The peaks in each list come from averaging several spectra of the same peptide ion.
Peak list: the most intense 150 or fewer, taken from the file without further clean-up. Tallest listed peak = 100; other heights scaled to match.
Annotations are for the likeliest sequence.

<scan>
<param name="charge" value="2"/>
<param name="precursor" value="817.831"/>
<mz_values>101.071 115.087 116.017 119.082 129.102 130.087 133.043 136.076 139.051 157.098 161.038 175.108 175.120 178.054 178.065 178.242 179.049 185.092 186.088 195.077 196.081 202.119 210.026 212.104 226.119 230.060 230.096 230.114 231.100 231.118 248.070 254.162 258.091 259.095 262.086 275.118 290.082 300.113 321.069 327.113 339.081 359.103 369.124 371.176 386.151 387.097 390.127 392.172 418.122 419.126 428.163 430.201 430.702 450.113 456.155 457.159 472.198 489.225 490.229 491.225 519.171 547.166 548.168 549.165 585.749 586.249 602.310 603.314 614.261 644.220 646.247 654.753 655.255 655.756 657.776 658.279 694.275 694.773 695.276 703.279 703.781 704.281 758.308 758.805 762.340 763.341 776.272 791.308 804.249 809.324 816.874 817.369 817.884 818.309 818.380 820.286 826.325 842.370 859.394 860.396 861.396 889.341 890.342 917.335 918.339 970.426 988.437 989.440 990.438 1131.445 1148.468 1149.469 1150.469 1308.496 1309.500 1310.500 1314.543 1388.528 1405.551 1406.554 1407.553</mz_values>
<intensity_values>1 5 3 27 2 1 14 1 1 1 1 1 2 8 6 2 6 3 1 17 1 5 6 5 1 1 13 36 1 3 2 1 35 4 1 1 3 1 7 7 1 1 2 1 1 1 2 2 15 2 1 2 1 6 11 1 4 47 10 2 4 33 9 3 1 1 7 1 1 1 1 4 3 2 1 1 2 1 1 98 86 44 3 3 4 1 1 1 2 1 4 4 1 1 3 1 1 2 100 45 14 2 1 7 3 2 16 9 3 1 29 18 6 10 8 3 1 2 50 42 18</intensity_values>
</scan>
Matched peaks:
- 101.071: imm(Q)
- 133.043: imm(C(cam))
- 161.038: y1-H2O
- 179.049: y1
- 202.119: a2
- 212.104: b2-H2O
- 226.119: QP internal
- 230.096: PC(cam)-CO internal
- 230.114: b2
- 231.100: PC(cam)-CO internal M+1
- 231.118: b2 M+1
- 254.162: PR internal
- 258.091: PC(cam) internal
- 259.095: PC(cam) internal M+1
- 262.086: C(cam)E-CO internal
- 290.082: C(cam)E internal
- 321.069: C(cam)C(cam) internal
- 371.176: PC(cam)L internal
- 386.151: QPC(cam) internal
- 392.172: y3
- 418.122: PC(cam)C(cam) internal
- 419.126: PC(cam)C(cam) internal M+1
- 430.201: y7++
- 430.702: y7++ M+1
- 450.113: C(cam)C(cam)E internal
- 472.198: y4-NH3
- 489.225: y4
- 490.229: y4 M+1
- 491.225: y4 M+2
- 547.166: PC(cam)C(cam)E internal
- 548.168: PC(cam)C(cam)E internal M+1
- 549.165: PC(cam)C(cam)E internal M+2
- 602.310: y5
- 603.314: y5 M+1
- 644.220: PC(cam)C(cam)EP internal
- 654.753: y10++
- 655.255: y10++ M+1
- 655.756: y10++ M+2
- 694.275: y11-H2O++
- 694.773: y11-H2O++ M+1
- 695.276: y11-H2O++ M+2
- 703.279: y11++
- 703.781: y11++ M+1
- 704.281: y11++ M+2
- 758.308: y12-H2O++
- 758.805: y12-H2O++ M+1
- 762.340: y6
- 763.341: y6 M+1
- 776.272: b6
- 804.249: PC(cam)C(cam)EPC(cam) internal
- 809.324: prec-NH3++
- 842.370: y7-NH3
- 859.394: y7
- 860.396: y7 M+1
- 861.396: y7 M+2
- 970.426: y8-H2O
- 988.437: y8
- 989.440: y8 M+1
- 990.438: y8 M+2
- 1131.445: y9-NH3
- 1148.468: y9
- 1149.469: y9 M+1
- 1150.469: y9 M+2
- 1308.496: y10
- 1309.500: y10 M+1
- 1310.500: y10 M+2
- 1388.528: y11-NH3
- 1405.551: y11
- 1406.554: y11 M+1
- 1407.553: y11 M+2
Best candidate: TQPC(cam)C(cam)EPC(cam)LPRGC(cam) 99%
PTMs: carbamidomethylation on C4, carbamidomethylation on C5, carbamidomethylation on C8 and carbamidomethylation on C13 | Formula: C63H103N21O22S4 | Calculated mass: 1633.6469 Da | Share of listed intensity explained: 85% | Bonds covered: 10 of 12

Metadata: Sample organism: Homo sapiens. Fragment ions were generated by HCD.